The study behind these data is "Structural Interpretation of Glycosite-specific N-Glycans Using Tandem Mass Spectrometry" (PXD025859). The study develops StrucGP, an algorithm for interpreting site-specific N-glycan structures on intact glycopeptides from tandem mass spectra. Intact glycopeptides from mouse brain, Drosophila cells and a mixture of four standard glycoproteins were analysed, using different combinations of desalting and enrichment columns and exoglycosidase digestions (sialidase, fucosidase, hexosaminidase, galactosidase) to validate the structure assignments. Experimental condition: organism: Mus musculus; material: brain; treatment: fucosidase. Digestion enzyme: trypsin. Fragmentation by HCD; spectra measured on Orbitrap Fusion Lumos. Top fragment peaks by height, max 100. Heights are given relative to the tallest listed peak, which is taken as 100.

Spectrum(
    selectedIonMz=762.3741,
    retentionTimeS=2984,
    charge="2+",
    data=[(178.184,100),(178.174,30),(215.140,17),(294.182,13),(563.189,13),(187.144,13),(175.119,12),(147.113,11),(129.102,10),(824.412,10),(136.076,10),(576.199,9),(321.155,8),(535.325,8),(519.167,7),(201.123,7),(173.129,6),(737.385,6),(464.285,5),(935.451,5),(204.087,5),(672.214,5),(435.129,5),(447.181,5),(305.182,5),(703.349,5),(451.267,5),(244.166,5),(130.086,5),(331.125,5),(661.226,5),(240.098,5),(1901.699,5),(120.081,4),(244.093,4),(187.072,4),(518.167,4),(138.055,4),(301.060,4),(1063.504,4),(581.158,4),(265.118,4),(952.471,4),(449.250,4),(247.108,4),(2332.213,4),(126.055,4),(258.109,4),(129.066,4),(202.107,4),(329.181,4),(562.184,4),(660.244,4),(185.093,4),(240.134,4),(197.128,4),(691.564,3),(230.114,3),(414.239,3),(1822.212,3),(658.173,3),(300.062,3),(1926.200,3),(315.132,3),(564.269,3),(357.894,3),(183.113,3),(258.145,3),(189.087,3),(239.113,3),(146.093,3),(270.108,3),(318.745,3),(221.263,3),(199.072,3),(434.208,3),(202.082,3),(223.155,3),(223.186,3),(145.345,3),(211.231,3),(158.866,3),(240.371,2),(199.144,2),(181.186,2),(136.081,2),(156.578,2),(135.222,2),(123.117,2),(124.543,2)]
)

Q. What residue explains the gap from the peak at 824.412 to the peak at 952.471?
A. The match is glutamine (Q): gap 128.059, residue mass 128.059.

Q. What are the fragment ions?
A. 120.08 is imm. F, 129.10 is y(1)-H2O, 130.09 is y(1)-NH3, 147.11 is y(1), 173.13 is a(2), 183.11 is b(2)-H2O, 201.12 is b(2), 240.13 is b(3)-H2O, 258.15 is b(3), 294.18 is y(2), 464.29 is y(4), 535.33 is y(5), 737.39 is y(7), 824.41 is y(8), 935.45 is y(9)-NH3, 952.47 is y(9), 1063.50 is y(10)-NH3

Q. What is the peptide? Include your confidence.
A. LSGGEQQSSDAGLFK
Est. probability: 99%

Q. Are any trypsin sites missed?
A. Missed cleavages: none.

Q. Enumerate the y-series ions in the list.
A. y1, y2, y4, y5, y7, y8 and y9.

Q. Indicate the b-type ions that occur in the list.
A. b2 and b3.